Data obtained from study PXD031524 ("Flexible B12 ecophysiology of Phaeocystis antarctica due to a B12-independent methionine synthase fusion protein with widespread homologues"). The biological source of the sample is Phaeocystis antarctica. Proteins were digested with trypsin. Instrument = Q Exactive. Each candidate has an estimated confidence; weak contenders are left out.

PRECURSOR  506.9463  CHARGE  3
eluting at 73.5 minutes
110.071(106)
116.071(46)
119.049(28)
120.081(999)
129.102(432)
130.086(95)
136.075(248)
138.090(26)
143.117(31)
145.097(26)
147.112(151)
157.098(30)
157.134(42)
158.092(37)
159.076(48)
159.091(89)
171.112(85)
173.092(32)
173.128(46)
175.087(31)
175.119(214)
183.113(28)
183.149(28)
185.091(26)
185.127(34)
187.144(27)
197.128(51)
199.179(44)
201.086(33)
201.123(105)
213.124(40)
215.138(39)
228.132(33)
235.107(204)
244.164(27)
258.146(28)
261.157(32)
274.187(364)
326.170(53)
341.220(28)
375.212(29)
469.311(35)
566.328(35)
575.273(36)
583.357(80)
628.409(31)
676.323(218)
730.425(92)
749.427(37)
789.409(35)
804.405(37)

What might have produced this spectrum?
KGVAINFLTADDVR
Conf.: near certain, 99%
Next best: none

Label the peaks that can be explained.
mz,ion
120.08,imm(F)
129.10,internal-GV-CO
143.12,internal-VA-CO
145.10,internal-TA-CO
157.10,internal-GV
157.13,internal-AI-CO
158.09,y1-NH3
171.11,internal-VA
173.09,internal-TA
175.12,y1
185.13,internal-AI
187.14,internal-LT-CO
197.13,internal-LT-H2O
215.14,internal-LT
228.13,internal-IN
274.19,y2
341.22,internal-GVAI
469.31,b5
566.33,b6-NH3
575.27,y5
583.36,b6
676.32,y6
730.43,b7
789.41,y7